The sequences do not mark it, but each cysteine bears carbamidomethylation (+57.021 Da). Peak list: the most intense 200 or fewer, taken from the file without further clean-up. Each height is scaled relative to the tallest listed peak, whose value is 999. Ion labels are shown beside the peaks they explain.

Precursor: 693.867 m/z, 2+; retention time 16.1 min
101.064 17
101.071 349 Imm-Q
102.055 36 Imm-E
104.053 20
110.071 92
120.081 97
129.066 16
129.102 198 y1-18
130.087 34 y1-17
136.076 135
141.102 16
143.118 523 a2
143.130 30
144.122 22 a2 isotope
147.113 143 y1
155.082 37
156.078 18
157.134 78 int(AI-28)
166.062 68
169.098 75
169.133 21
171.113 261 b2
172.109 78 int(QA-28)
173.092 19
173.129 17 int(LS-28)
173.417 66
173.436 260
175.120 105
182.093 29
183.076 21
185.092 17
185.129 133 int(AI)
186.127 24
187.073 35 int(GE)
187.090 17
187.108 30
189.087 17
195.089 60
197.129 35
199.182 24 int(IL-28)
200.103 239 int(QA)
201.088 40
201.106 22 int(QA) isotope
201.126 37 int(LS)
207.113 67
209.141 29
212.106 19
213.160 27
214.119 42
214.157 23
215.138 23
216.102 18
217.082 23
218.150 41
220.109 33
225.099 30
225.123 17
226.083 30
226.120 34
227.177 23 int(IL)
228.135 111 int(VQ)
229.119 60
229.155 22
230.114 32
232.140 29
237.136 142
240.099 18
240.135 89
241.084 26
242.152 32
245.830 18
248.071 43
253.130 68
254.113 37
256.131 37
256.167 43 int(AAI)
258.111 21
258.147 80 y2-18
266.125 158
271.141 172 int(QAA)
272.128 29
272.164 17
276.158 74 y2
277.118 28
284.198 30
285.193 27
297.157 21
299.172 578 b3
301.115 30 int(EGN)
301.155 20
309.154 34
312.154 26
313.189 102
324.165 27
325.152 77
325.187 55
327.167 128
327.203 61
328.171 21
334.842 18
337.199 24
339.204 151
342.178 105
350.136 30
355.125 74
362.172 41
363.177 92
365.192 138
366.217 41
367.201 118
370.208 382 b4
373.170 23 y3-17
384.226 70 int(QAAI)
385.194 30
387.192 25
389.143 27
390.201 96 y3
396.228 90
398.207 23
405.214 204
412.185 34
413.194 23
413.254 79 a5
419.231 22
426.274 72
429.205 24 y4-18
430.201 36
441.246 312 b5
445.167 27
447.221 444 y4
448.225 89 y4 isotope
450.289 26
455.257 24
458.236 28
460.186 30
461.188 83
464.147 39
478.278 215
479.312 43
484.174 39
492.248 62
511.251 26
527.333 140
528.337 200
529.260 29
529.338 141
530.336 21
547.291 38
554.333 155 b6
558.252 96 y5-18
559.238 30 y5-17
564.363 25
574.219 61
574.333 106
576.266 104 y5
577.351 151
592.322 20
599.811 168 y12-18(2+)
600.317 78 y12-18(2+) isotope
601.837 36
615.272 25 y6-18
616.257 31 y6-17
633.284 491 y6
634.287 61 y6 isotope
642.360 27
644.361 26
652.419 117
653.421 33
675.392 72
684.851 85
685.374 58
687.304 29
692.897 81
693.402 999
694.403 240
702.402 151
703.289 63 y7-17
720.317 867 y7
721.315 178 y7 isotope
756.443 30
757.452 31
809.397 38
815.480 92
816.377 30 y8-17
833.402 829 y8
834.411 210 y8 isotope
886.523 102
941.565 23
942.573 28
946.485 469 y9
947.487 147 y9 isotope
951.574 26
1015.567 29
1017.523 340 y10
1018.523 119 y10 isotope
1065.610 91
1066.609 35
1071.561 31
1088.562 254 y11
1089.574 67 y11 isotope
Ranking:
1. AVQAAILSGEGNEK - 99%
Modified residues: none | Bonds covered: 12 of 13 | Peptide ends: one end was not made by the enzyme

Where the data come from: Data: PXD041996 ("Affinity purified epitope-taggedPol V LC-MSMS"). Sample species: Arabidopsis thaliana. Anti-FLAG affinity purification of Pol V from T87 cells, anion exchange, filter-aided urea/IAA processing, trypsin digestion; C18 nanoLC 60 min gradient, Q Exactive data-dependent top 10 HCD. Sample conditions: strain: T87 cell line; material: cultured cells; genotype: stably expressing 3xFLAG-10xHis-NRPE1 and GFP; extract: anti-FLAG affinity purified Pol V complex; medium: JPL3 medium. The peptides come from proteins digested with trypsin. Spectra were recorded on Q Exactive using HCD fragmentation.